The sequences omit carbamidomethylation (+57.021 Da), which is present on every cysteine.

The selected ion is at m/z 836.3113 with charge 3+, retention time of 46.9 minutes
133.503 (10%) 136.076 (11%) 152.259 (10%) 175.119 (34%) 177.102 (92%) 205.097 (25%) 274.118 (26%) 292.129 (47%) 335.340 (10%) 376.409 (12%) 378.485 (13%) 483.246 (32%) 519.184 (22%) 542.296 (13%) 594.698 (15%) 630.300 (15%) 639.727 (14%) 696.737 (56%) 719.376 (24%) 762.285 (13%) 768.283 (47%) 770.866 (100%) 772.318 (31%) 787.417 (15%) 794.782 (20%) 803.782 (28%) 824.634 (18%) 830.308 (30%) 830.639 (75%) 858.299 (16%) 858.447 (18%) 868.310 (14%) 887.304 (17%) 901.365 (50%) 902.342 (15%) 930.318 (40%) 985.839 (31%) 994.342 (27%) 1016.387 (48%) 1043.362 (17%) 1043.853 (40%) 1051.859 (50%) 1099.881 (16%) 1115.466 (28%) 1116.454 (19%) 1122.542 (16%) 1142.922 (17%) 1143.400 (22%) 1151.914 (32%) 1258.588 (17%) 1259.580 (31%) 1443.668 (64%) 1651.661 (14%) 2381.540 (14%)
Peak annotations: 175.119 is y1 +R | 483.246 is y4 +GNH | 772.318 is y6 +CE | 901.365 is y7 +E | 1016.387 is y8 +D | 1115.466 is y9 +V | 858.299 is y14²⁺ | 930.318 is y16²⁺ +SG | 994.342 is y17²⁺ +Q | 1051.859 is y18²⁺ +D | 1151.914 is y20²⁺ +SL | 768.283 is y20³⁺ | 205.097 is b2 +GF | 292.129 is b3 +S | 985.839 is y17-NH3²⁺ | 1043.362 is y18-NH3²⁺ | 1099.881 is y19-NH3²⁺ | 1142.922 is y20-H2O²⁺ | 1143.400 is y20-NH3²⁺ | 274.118 is b3-H2O | 630.300 is b6-H2O | 177.102 is a2 | 830.308 is precursor-H2O³⁺ | 830.639 is precursor-NH3³⁺
Peptide call: GFSLDQSGASCEDVDECEGNHR with a calcium ion in place of two protons (+37.947 Da); the site is not settled
Posterior probability: 90%
Taxon: Mus musculus
Precursor neutral mass: 2505.912 Da

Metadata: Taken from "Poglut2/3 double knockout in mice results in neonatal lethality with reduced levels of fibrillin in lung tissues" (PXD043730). Sample organism: Mus musculus. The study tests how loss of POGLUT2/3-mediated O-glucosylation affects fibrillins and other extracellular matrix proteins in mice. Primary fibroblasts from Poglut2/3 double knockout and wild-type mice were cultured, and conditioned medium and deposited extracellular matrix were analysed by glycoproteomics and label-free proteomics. Cleavage enzyme: trypsin. Acquired on Q Exactive with HCD.